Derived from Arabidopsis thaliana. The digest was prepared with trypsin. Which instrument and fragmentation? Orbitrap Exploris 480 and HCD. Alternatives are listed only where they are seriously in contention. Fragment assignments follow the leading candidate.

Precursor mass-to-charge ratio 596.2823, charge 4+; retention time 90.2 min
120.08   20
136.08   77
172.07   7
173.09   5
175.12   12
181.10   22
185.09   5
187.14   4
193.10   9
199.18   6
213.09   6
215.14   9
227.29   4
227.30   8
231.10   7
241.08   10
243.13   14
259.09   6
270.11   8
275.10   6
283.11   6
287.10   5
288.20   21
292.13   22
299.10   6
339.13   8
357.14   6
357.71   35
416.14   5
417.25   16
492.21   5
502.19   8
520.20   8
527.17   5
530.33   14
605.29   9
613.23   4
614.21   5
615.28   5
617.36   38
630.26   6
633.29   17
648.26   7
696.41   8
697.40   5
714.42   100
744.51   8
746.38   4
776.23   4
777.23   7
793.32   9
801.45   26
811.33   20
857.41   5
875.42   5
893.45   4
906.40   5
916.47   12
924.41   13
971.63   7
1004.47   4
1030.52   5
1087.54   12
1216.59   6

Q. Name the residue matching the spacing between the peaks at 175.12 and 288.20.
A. With a residue mass of 113.08, leucine or isoleucine (L/I) matches the gap of 113.08.

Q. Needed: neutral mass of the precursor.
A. Applying (m/z − 1.00728) × 4 yields 2381.100 Da.

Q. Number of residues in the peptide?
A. Number of residues: 21.

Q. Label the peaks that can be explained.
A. 175.12 -> y(1), 288.20 -> y(2), 417.25 -> y(3), 530.33 -> y(4), 617.36 -> y(5), 714.42 -> y(6), 357.71 -> y(6)^2, 801.45 -> y(7), 916.47 -> y(8), 1030.52 -> y(9), 1087.54 -> y(10), 1216.59 -> y(11), 292.13 -> b(2), 648.26 -> b(6), 811.33 -> b(7), 924.41 -> b(8), 696.41 -> y(6)-H2O, 275.10 -> b(2)-NH3, 630.26 -> b(6)-H2O, 793.32 -> b(7)-H2O, 906.40 -> b(8)-H2O, 172.07 -> int(GN), 185.09 -> int(SP), 213.09 -> int(PD), 215.14 -> int(IE-CO), 231.10 -> int(EE-CO), 241.08 -> int(EE-H2O), 243.13 -> int(IE), 259.09 -> int(EE), 270.11 -> int(PDG), 287.10 -> int(GND), 357.14 -> int(PDGS), 416.14 -> int(EGND), 520.20 -> int(PDGSY), 633.29 -> int(PDGSYL), 136.08 -> immonium Y

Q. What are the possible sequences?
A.
  YQPDGSYLIEEGNDSPSLELR | 99%

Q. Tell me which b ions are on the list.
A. b2, b6, b7 and b8.